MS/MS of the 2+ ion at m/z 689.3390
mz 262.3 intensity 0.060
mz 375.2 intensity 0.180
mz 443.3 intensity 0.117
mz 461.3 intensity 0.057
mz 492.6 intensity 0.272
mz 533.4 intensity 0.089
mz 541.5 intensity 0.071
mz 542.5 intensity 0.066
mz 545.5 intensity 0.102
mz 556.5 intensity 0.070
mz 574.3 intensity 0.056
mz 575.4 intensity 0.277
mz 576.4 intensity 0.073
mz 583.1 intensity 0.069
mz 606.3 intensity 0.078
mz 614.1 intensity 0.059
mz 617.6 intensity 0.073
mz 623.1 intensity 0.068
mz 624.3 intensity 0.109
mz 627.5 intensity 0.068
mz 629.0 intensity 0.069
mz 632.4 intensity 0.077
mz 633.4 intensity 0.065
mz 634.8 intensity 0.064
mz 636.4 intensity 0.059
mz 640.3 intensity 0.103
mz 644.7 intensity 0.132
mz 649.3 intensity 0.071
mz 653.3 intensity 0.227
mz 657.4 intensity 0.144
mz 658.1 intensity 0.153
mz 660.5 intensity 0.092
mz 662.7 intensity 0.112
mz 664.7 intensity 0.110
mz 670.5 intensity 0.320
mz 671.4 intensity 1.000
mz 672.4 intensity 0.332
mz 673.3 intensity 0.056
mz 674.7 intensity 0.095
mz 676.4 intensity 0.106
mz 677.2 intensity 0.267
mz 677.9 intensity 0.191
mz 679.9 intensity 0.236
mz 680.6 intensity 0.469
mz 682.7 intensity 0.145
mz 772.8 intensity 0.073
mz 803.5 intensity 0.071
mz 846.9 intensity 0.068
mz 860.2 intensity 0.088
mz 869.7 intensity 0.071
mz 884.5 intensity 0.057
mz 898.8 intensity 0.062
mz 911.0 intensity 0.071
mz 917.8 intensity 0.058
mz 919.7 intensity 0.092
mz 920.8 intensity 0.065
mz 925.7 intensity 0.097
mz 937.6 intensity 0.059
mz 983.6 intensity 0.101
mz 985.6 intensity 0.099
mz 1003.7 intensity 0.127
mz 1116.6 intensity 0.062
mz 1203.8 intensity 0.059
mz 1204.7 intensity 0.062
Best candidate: [Acetyl]-GDVM[Oxidation]NIDSIISR
P(correct): 0.99
Not ruled out: none
Formula: C56H96N16O22S | Theoretical neutral mass: 1376.6606 Da | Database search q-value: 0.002 | Protein: Serine/threonine-protein phosphatase alpha-2 isoform (Pp1-87B, P12982) | Protein positions: 2-13 | Protein's organism: Drosophila melanogaster | Measured neutral mass: 1376.663 Da
Peak identities: 262.3: y2; 375.2: y3; 640.3: y11(2+); 461.3: b4; 1003.7: b9; 1116.6: b10; 1203.8: b11; 443.3: b4-H2O; 670.5: b6-H2O; 671.4: b6-NH3; 985.6: b9-H2O; 575.4: y5 or b5; 680.6: precursor-H2O(2+); 672.4: b6-NH3 M+1

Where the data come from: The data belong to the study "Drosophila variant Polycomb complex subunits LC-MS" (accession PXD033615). Source species: Drosophila melanogaster. The sample: material: embryo nuclear extract; time: 12 to 24 h embryos; treatment: bait Ez and Jarid2 (split-tag); genotype: split-tag transgenic line; method: split-tag affinity purification. The sample was digested using trypsin. MS2 fragmentation method: CID. Fragments were measured at unit resolution, so match them within 0.5 m/z.